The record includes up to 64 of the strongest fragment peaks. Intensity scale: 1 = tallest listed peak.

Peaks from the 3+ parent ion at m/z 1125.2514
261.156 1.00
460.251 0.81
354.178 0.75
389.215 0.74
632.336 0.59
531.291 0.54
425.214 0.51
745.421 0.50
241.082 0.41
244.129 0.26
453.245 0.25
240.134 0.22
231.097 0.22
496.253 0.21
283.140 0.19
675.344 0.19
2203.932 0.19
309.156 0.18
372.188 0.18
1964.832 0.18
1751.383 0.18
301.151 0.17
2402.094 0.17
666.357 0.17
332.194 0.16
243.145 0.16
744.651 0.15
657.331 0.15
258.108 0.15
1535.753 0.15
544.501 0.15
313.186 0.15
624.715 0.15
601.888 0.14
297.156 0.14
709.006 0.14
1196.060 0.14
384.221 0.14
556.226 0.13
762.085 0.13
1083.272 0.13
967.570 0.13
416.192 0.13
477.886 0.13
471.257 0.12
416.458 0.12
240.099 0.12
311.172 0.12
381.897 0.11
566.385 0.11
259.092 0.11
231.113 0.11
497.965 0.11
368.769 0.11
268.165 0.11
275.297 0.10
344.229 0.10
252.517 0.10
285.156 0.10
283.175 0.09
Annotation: 261.156: y2, 460.251: y5, 389.215: y4, 632.336: y7, 531.291: y6, 745.421: y8, 244.129: y2-NH3, 240.134: internal-PAA, 283.140: internal-AGGP, 675.344: b8, 372.188: y4-NH3, 301.151: internal-SAAA, 332.194: y3, 243.145: y2-H2O, 657.331: b8-H2O, 313.186: internal-AAAV, 297.156: internal-GPAA, 311.172: internal-PAAA, 285.156: internal-AAAA
Proposed peptide: FGVSAAAAVVAGGPAAAAVEEQTEFDVILTAAGANK [low, 60%]

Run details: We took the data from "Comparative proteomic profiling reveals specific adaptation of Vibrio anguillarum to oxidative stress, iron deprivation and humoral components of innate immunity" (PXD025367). The sample was prepared from Vibrio anguillarum. Cultures in LB with 2% salt (LBs20) at 25°C harvested at several OD600 values or grown in M9va with salmon serum; pellet and secretome separated, bead homogenization, TCA precipitation, trypsin digestion, nanoLC-MS/MS on Ultimate 3000 with Q Exactive. Enzyme used for proteolysis: trypsin. The peptide ions were fragmented by HCD; the mass spectrometer was Q Exactive.